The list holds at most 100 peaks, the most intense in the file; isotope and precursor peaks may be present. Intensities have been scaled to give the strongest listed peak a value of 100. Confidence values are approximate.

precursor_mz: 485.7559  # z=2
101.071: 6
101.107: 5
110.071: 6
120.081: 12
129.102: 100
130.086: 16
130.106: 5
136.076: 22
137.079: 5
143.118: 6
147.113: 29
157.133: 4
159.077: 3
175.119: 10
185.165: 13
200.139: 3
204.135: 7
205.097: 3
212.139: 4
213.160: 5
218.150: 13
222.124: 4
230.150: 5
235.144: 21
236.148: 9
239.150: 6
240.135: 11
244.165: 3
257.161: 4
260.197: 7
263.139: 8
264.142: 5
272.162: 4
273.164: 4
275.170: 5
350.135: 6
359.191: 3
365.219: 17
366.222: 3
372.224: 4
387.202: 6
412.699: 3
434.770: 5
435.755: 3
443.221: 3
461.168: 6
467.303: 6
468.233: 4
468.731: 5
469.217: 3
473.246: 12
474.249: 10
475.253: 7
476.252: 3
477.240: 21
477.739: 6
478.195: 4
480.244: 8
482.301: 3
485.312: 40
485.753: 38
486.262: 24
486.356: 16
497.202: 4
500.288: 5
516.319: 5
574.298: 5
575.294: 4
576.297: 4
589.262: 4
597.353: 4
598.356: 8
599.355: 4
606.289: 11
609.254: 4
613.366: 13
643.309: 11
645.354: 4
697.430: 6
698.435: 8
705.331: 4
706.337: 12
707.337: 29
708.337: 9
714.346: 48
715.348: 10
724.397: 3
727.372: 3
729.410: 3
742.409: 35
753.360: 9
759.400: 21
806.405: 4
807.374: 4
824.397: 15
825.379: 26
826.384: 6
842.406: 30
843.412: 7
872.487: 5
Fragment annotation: y1+ = 147.113; y2+ = 218.150; y3+ = 365.219; y4+ = 480.244; y5+ = 643.309; y6+ = 714.346; y7+ = 842.406; b2+ = 257.161; b5+ = 606.289; b6+ = 753.360; b7+ = 824.397; b7++ = 412.699; y1-H2O+ = 129.102; y1-NH3+ = 130.086; y2-H2O+ = 200.139; y7-NH3+ = 825.379; b2-H2O+ = 239.150; b2-NH3+ = 240.135; b4-H2O+ = 473.246; b5-NH3+ = 589.262; b7-NH3+ = 807.374; a1+ = 101.107; precursor-NH3++ = 477.240; precursor++ = 485.753; int(AYD) = 350.135; int(QAYD) = 478.195; int(AYDF) = 497.202; imm Q = 101.071; imm F = 120.081; imm Y = 136.076; y1-H2O+ iso1 = 130.106; imm Y iso1 = 137.079; y3+ iso1 = 366.222; precursor-NH3++ iso1 = 477.739; y6+ iso1 = 715.348; y7-NH3+ iso1 = 826.384; y7+ iso1 = 843.412
Ranking:
  KQAYDFAK (secure, 99%)
PTMs: none
Molecular formula: C45H67N11O13
Matched intensity: 53%
Bond coverage: 7 of 7
Protein match: Outer membrane efflux protein (Celly_1894, F0RCM0)
Protein positions: 384-391
Neutral mass: 969.497 Da
Likely also present: VLNEAAVAGK, charge 2, m/z 486.28; its peaks: y2+ = 204.135; b2+ = 213.160; y3+ = 275.170; y7+ = 645.354; y8+ = 759.400; y9+ = 872.487

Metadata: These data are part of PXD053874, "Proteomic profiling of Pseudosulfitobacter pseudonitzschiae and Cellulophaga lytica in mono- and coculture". Species in the dataset: Cellulophaga lytica and Pseudosulfitobacter pseudonitzschiae. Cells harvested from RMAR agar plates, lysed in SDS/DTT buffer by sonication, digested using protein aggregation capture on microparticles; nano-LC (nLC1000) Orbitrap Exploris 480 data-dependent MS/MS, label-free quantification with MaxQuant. Recorded for this sample: material: cells from agar colonies; medium: RMAR agar (1.2% agar). Digestion was done with trypsin. The fragmentation method was HCD, and the measurements were made on Orbitrap Exploris 480.